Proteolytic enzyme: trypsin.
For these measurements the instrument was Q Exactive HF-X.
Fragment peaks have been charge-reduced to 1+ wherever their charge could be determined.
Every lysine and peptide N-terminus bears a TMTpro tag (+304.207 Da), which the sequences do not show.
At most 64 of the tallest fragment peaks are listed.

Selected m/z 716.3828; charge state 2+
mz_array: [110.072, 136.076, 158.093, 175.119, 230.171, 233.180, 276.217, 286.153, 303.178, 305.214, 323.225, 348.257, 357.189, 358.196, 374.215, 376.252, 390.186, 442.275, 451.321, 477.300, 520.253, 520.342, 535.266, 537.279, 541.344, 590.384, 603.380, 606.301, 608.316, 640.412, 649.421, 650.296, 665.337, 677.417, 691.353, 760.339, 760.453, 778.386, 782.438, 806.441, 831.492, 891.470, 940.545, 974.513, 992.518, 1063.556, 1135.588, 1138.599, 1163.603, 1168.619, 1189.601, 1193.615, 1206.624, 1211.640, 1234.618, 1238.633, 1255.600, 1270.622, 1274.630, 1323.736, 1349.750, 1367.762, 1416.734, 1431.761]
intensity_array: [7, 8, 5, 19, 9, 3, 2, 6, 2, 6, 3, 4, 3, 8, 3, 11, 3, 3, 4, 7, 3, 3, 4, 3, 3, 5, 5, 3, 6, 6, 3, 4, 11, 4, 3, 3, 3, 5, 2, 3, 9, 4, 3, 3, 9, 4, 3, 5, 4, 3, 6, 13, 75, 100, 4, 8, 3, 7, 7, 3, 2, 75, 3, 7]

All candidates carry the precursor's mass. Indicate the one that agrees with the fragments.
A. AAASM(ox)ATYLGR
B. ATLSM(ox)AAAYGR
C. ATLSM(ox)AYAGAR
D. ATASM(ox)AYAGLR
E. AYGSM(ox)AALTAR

Option C: ATLSM(ox)AYAGAR.

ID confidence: 99%
What each peak is: [(175.119, "y1"), (376.252, "b1"), (992.518, "y10-CH4SO"), (831.492, "b6-CH4SO"), (136.076, "imm(Y)"), (477.300, "b2"), (1431.761, "prec"), (305.214, "cleaved tag"), (608.316, "y6"), (286.153, "y3-NH3"), (778.386, "y8-CH4SO"), (158.093, "y1-NH3"), (590.384, "b3"), (348.257, "a1"), (891.470, "y9-CH4SO"), (677.417, "b4"), (357.189, "y4-NH3"), (374.215, "y4"), (649.421, "a4"), (760.453, "b5-CH4SO"), (520.253, "y5-NH3"), (806.441, "b5-H2O"), (691.353, "y7-CH4SO"), (537.279, "y5"), (303.178, "y3")]